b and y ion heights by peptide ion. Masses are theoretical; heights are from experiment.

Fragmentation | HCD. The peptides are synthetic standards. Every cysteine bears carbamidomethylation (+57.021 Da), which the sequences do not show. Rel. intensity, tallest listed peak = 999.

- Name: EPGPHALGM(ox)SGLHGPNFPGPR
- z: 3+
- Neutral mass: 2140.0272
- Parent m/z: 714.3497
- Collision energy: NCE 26
|| MZ || norm. int. || ion ||
|| 227.103 || 16 || b2 ||
|| 284.124 || 8 || b3 ||
|| 329.193 || 8 || y3 ||
|| 426.246 || 45 || y4 ||
|| 489.749 || 251 || y9^2+ ||
|| 518.236 || 8 || b5 ||
|| 546.291 || 10 || y10^2+ ||
|| 573.314 || 15 || y5 ||
|| 574.802 || 9 || y11^2+ ||
|| 618.318 || 37 || y12^2+ ||
|| 650.809 || 53 || b13^2+ ||
|| 679.320 || 57 || b14^2+ ||
|| 687.357 || 999 || y6 ||
|| 691.835 || 10 || y13^2+ ||
|| 702.357 || 168 || b7 ||
|| 720.346 || 81 || y14^2+ ||
|| 776.888 || 97 || y15^2+ ||
|| 784.410 || 152 || y7 ||
|| 812.407 || 87 || y16^2+ ||
|| 841.432 || 374 || y8 ||
|| 858.402 || 16 || b17^2+ ||
|| 880.936 || 15 || y17^2+ ||
|| 929.462 || 14 || y18^2+ ||
|| 957.973 || 42 || y19^2+ ||
|| 978.490 || 95 || y9 ||
|| 1163.551 || 28 || b12 ||
//

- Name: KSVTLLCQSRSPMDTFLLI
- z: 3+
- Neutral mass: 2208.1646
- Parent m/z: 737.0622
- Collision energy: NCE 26
|| MZ || norm. int. || ion ||
|| 132.102 || 70 || y1 ||
|| 245.186 || 286 || y2 ||
|| 529.334 || 11 || b5 ||
|| 630.840 || 22 || b11^2+ ||
|| 642.419 || 18 || b6 ||
|| 744.887 || 30 || b13^2+ ||
|| 802.400 || 110 || b14^2+ ||
|| 852.924 || 382 || b15^2+ ||
|| 926.458 || 886 || b16^2+ ||
|| 930.508 || 10 || b8 ||
|| 983.000 || 999 || b17^2+ ||
|| 1039.542 || 170 || b18^2+ ||
//

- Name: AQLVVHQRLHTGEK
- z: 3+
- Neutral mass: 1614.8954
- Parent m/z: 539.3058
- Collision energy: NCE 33
|| MZ || norm. int. || ion ||
|| 147.113 || 65 || y1 ||
|| 200.103 || 436 || b2 ||
|| 276.155 || 12 || y2 ||
|| 313.187 || 106 || b3 ||
|| 333.177 || 53 || y3 ||
|| 420.738 || 6 || y7^2+ ||
|| 434.225 || 83 || y4 ||
|| 484.767 || 43 || y8^2+ ||
|| 553.297 || 247 || y9^2+ ||
|| 571.283 || 29 || y5 ||
|| 602.831 || 354 || y10^2+ ||
|| 652.365 || 472 || y11^2+ ||
|| 684.367 || 16 || y6 ||
|| 708.907 || 999 || y12^2+ ||
|| 735.402 || 14 || b13^2+ ||
|| 772.936 || 25 || y13^2+ ||
|| 840.469 || 27 || y7 ||
|| 968.527 || 49 || y8 ||
|| 1105.586 || 36 || y9 ||
|| 1204.655 || 18 || y10 ||
//

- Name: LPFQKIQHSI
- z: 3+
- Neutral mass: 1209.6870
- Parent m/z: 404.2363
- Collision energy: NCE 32
|| MZ || norm. int. || ion ||
|| 110.071 || 999 || immonium H ||
|| 132.102 || 610 || y1 ||
|| 211.144 || 300 || b2 ||
|| 219.134 || 351 || y2 ||
|| 356.193 || 525 || y3 ||
|| 427.248 || 117 || y7^2+ ||
|| 484.251 || 628 || y4 ||
|| 500.782 || 412 || y8^2+ ||
|| 540.303 || 181 || b9^2+ ||
|| 549.309 || 449 || y9^2+ ||
|| 597.336 || 361 || y5 ||
|| 725.430 || 771 || y6 ||
|| 853.489 || 268 || y7 ||
|| 1000.557 || 203 || y8 ||
//

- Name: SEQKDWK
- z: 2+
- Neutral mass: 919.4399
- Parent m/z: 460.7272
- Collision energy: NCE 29
|| MZ || norm. int. || ion ||
|| 147.113 || 216 || y1 ||
|| 217.082 || 309 || b2 ||
|| 333.192 || 999 || y2 ||
|| 345.140 || 93 || b3 ||
|| 352.690 || 51 || y5^2+ ||
|| 417.211 || 27 || y6^2+ ||
|| 448.219 || 143 || y3 ||
|| 473.235 || 54 || b4 ||
|| 576.314 || 151 || y4 ||
|| 588.262 || 620 || b5 ||
|| 704.373 || 236 || y5 ||
|| 774.342 || 28 || b6 ||
|| 833.415 || 16 || y6 ||
//

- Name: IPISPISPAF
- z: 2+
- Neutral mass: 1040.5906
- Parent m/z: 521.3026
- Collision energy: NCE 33
|| MZ || norm. int. || ion ||
|| 166.086 || 999 || y1 ||
|| 211.144 || 138 || b2 ||
|| 237.123 || 94 || y2 ||
|| 334.176 || 338 || y3 ||
|| 411.260 || 285 || b4 ||
|| 421.208 || 102 || y4 ||
|| 508.313 || 157 || b5 ||
|| 621.397 || 143 || b6 ||
|| 708.429 || 293 || b7 ||
|| 876.519 || 131 || b9 ||
//

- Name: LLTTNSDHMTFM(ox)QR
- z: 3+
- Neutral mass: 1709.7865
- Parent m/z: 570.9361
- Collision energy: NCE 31
|| MZ || norm. int. || ion ||
|| 175.119 || 112 || y1 ||
|| 227.175 || 201 || b2 ||
|| 303.178 || 24 || y2 ||
|| 450.213 || 26 || y3 ||
|| 483.718 || 91 || y7^2+ ||
|| 541.231 || 30 || y8^2+ ||
|| 584.747 || 70 || y9^2+ ||
|| 597.281 || 59 || y4 ||
|| 641.769 || 185 || y10^2+ ||
|| 692.293 || 233 || y11^2+ ||
|| 698.329 || 147 || y5 ||
|| 742.816 || 999 || y12^2+ ||
|| 799.359 || 181 || y13^2+ ||
|| 829.370 || 142 || y6 ||
|| 966.428 || 77 || y7 ||
|| 1081.455 || 24 || y8 ||
|| 1168.487 || 34 || y9 ||
//

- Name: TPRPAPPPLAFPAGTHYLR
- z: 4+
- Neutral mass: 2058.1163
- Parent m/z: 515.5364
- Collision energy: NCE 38
|| MZ || norm. int. || ion ||
|| 175.119 || 114 || y1 ||
|| 262.153 || 60 || b5^2+ ||
|| 288.203 || 36 || y2 ||
|| 294.666 || 28 || y4^2+ ||
|| 310.679 || 177 || b6^2+ ||
|| 355.209 || 29 || b3 ||
|| 359.206 || 67 || b7^2+ ||
|| 407.732 || 30 || b8^2+ ||
|| 409.219 || 35 || y7^2+ ||
|| 451.266 || 65 || y3 ||
|| 457.746 || 178 || y8^2+ ||
|| 523.299 || 999 || b5 ||
|| 531.280 || 59 || y9^2+ ||
|| 588.325 || 22 || y4 ||
|| 620.352 || 47 || b6 ||
|| 689.373 || 27 || y5 ||
|| 720.393 || 25 || y13^2+ ||
|| 746.394 || 95 || y6 ||
|| 817.432 || 125 || y7 ||
|| 914.484 || 499 || y8 ||
|| 1061.553 || 79 || y9 ||
|| 1132.590 || 117 || y10 ||
|| 1245.674 || 39 || y11 ||
//

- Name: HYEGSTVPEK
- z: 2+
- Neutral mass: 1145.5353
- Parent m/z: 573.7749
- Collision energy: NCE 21
|| MZ || norm. int. || ion ||
|| 147.113 || 117 || y1 ||
|| 276.155 || 32 || y2 ||
|| 301.130 || 667 || b2 ||
|| 373.208 || 999 || y3 ||
|| 430.172 || 97 || b3 ||
|| 472.277 || 28 || y4 ||
|| 487.194 || 13 || b4 ||
|| 505.245 || 51 || y9^2+ ||
|| 675.273 || 48 || b6 ||
|| 717.378 || 146 || y7 ||
|| 774.342 || 619 || b7 ||
|| 846.420 || 615 || y8 ||
|| 1000.437 || 115 || b9 ||
|| 1009.484 || 387 || y9 ||
//

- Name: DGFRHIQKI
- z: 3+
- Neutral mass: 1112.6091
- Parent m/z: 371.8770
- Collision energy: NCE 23
|| MZ || norm. int. || ion ||
|| 132.102 || 999 || y1 ||
|| 173.056 || 242 || b2 ||
|| 251.173 || 241 || y4^2+ ||
|| 260.197 || 456 || y2 ||
|| 307.146 || 460 || b5^2+ ||
|| 363.688 || 176 || b6^2+ ||
|| 388.255 || 465 || y3 ||
|| 397.753 || 450 || y6^2+ ||
|| 427.717 || 735 || b7^2+ ||
|| 471.288 || 609 || y7^2+ ||
|| 476.225 || 234 || b4 ||
|| 499.798 || 926 || y8^2+ ||
|| 501.340 || 207 || y4 ||
|| 613.284 || 691 || b5 ||
|| 726.368 || 515 || b6 ||
|| 854.427 || 281 || b7 ||
//

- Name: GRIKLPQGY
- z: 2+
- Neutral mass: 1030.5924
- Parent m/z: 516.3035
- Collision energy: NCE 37
|| MZ || norm. int. || ion ||
|| 182.081 || 303 || y1 ||
|| 214.130 || 170 || b2 ||
|| 239.103 || 170 || y2 ||
|| 284.700 || 103 || b5^2+ ||
|| 327.214 || 91 || b3 ||
|| 333.227 || 285 || b6^2+ ||
|| 367.161 || 80 || y3 ||
|| 397.256 || 146 || b7^2+ ||
|| 425.767 || 88 || b8^2+ ||
|| 455.309 || 580 || b4 ||
|| 464.214 || 367 || y4 ||
|| 568.393 || 999 || b5 ||
|| 577.298 || 33 || y5 ||
|| 665.446 || 65 || b6 ||
|| 705.393 || 12 || y6 ||
|| 793.504 || 121 || b7 ||
|| 818.477 || 11 || y7 ||
|| 850.526 || 56 || b8 ||
//